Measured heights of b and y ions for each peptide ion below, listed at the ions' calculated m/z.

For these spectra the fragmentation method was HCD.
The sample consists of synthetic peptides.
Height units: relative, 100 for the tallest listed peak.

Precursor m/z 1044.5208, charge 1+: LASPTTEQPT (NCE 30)
120.066 38 y1
217.118 76 y2
272.160 29 b3
345.177 38 y3
571.309 41 b6
575.267 32 y5
700.351 50 b7
773.368 50 y7
828.410 100 b8

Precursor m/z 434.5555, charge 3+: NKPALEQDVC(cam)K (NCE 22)
147.113 10 y1
243.145 15 b2
261.123 2 y4^2+
262.663 8 b5^2+
307.143 37 y2
325.152 19 y5^2+
327.184 28 b6^2+
389.674 9 y6^2+
391.214 6 b7^2+
406.212 32 y3
411.235 88 b4
446.216 2 y7^2+
448.727 3 b8^2+
521.239 100 y4
524.319 77 b5
530.261 43 y9^2+
594.308 9 y10^2+
649.297 91 y5
653.362 27 b6
778.340 28 y6
891.424 3 y7
896.447 3 b8

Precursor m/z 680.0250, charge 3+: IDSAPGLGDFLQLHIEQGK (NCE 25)
229.118 10 b2
316.150 7 b3
387.187 5 b4
461.235 2 y4
574.320 1 y5
606.840 1 y10^2+
692.865 7 y12^2+
711.378 2 y6
749.407 2 y13^2+
777.917 5 y14^2+
824.462 1 y7
826.444 100 y15^2+
861.962 5 y16^2+
905.478 15 y17^2+
952.521 1 y8
962.992 8 y18^2+
1212.674 1 y10

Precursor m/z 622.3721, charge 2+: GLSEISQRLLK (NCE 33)
147.113 25 y1
171.113 29 b2
258.145 18 b3
260.197 12 y2
372.740 3 y6^2+
373.281 4 y3
387.187 17 b4
429.282 11 y7^2+
436.235 9 b8^2+
492.777 2 b9^2+
493.803 10 y8^2+
500.271 3 b5
529.382 8 y4
537.319 51 y9^2+
593.861 5 y10^2+
657.441 14 y5
744.473 100 y6
857.557 55 y7
871.463 15 b8
984.547 16 b9
986.599 25 y8
1073.631 54 y9
1097.631 15 b10

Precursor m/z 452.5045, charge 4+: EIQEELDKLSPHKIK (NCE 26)
147.113 33 y1
243.134 22 b2
260.197 11 y2
311.705 89 y5^2+
355.221 44 y6^2+
355.885 22 y9^3+
388.292 22 y3
393.580 56 y10^3+
411.763 22 y7^2+
436.594 44 y11^3+
475.811 67 y8^2+
479.608 89 y12^3+
522.295 100 y13^3+
525.351 22 y4
533.324 89 y9^2+
589.866 89 y10^2+
622.404 89 y5
654.388 67 y11^2+
709.436 44 y6
718.909 22 y12^2+
822.520 22 y7

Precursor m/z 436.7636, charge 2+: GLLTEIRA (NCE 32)
171.113 19 b2
246.156 3 y2
284.197 4 b3
295.169 1 y5^2+
351.711 1 y6^2+
359.240 36 y3
385.245 2 b4
488.283 34 y4
589.330 100 y5
702.414 63 y6

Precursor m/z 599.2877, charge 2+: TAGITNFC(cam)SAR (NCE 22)
173.092 23 b2
175.119 3 y1
230.114 28 b3
246.156 2 y2
333.188 7 y3
343.198 25 b4
428.193 8 y7^2+
444.245 6 b5
484.735 3 y8^2+
493.219 16 y4
513.245 19 y9^2+
548.764 7 y10^2+
558.288 2 b6
640.287 17 y5
705.357 2 b7
754.330 26 y6
855.378 100 y7
968.462 6 y8
1025.483 41 y9

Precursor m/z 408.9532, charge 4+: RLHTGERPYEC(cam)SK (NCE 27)
147.113 10 y1
204.129 34 b3^2+
234.145 7 y2
254.653 9 b4^2+
270.192 26 b2
283.164 2 b5^2+
284.160 2 b7^3+
392.171 5 y6^2+
394.175 11 y3
407.251 41 b3
409.521 9 y10^3+
413.879 11 b10^3+
425.736 4 b7^2+
455.207 8 y11^3+
467.223 3 b11^3+
470.221 3 y7^2+
496.233 10 b12^3+
523.218 7 y4
534.743 11 y8^2+
555.794 5 b9^2+
563.253 100 y9^2+
613.777 81 y10^2+
620.315 32 b10^2+
682.307 1 y11^2+
700.330 6 b11^2+
783.334 7 y6

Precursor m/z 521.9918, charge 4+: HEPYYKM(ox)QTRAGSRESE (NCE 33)
148.060 17 y1
267.109 100 b2
446.218 3 y8^2+
465.893 14 y12^3+
496.741 17 y9^2+
520.236 11 y4
527.225 51 b4
560.771 43 y10^2+
574.611 6 b14^3+
606.953 86 y15^3+
634.288 91 y11^2+
646.636 6 b16^3+
649.967 3 y16^3+
664.290 3 y6
690.288 23 b5
698.336 43 y12^2+
735.327 6 y7
779.868 29 y13^2+
818.383 6 b6
861.399 11 y14^2+

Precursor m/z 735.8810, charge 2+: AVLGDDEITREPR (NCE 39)
171.113 28 b2
175.119 38 y1
272.172 100 y2
386.227 3 y6^2+
401.214 6 y3
450.749 24 y7^2+
508.262 18 y8^2+
565.775 3 y9^2+
594.286 3 y10^2+
650.828 10 y11^2+
700.362 2 y12^2+
900.490 2 y7
1070.548 11 b10
1199.590 6 b11

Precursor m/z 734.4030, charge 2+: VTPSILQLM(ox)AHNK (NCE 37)
147.113 16 y1
201.123 56 b2
261.156 54 y2
298.176 100 b3
398.215 58 y3
469.252 45 y4
485.761 13 y8^2+
585.819 6 y10^2+
616.287 36 y5
634.345 45 y11^2+
684.869 6 y12^2+
729.371 68 y6
857.430 51 y7
970.514 84 y8
1083.598 23 y9
1170.630 26 y10
1267.683 23 y11

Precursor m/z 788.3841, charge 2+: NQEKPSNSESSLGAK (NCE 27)
147.113 4 y1
218.150 3 y2
243.109 31 b2
275.171 7 y3
372.151 32 b3
388.255 3 y4
475.287 3 y5
500.246 6 b4
562.320 5 y6
602.812 10 y12^2+
667.333 10 y13^2+
731.363 4 y14^2+
778.394 3 y8
979.469 4 y10
1014.449 2 b9
1076.522 100 y11
1188.513 2 b11
1204.617 11 y12
1301.597 3 b12
1333.659 10 y13
1429.655 3 b14